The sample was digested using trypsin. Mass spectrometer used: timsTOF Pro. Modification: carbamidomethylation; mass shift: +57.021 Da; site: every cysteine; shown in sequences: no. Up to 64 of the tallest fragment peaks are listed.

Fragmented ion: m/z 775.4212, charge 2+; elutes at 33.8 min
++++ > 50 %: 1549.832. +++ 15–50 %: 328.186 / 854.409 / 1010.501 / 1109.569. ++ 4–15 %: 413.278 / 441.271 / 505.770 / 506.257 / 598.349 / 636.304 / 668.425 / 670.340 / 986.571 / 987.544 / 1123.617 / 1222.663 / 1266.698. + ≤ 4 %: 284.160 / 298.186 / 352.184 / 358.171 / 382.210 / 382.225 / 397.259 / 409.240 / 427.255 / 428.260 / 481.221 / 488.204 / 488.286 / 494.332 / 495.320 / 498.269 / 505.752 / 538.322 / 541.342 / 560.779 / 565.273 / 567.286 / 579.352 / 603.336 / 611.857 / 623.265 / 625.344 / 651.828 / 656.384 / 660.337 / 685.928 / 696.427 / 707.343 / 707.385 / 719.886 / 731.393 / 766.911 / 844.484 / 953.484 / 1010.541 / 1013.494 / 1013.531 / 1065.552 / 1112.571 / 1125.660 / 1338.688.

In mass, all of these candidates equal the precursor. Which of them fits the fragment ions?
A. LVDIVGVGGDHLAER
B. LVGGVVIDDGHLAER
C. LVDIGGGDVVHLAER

A - LVDIVGVGGDHLAER. Totals of matched b and y ions: 11 for A, 2 for B and 7 for C.

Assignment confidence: high, 99%
Peak assignments:
328.19,b3
358.17,y3-NH3
413.28,a4
427.26,int(VDIV)
441.27,b4
488.29,y4
505.75,y10++
579.35,b6-H2O
625.34,y5
660.34,y13-H2O++
696.43,b7
766.91,precursor-NH3++
854.41,y8
953.48,y9
1010.50,y10
1109.57,y11
1222.66,y12
1549.83,precursor
Likely co-fragmented peptide: GVEAAHAALQIVSER [z=2] - b6 565.27, b8 707.34, y7 844.48, y10 1123.62